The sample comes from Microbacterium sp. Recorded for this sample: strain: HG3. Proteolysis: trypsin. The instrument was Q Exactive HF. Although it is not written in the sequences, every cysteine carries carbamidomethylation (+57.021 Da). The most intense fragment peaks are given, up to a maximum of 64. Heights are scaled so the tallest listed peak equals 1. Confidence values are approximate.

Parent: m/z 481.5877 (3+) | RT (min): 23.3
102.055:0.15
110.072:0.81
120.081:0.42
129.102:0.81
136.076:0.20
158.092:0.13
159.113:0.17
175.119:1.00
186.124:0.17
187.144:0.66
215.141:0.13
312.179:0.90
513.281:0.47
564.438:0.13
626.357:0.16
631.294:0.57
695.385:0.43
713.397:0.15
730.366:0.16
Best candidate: RAVGELSVGFDHR 0.99
Formula: C62H99N21O19
Monoisotopic mass: 1441.7426 Da
Mass error: -0.9 ppm
Intensity explained: 70%
Bonds covered: 6 of 12
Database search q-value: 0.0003
Residues whose order the peaks leave open: R1-E5, G9-D11
Fragment assignments: imm E (102.055), imm H (110.072), imm F (120.081), y1-NH3 (158.092), y1 (175.119), y2 (312.179), b5 (513.281), b6 (626.357), y5 (631.294), b7-H2O (695.385), b7 (713.397), y6 (730.366)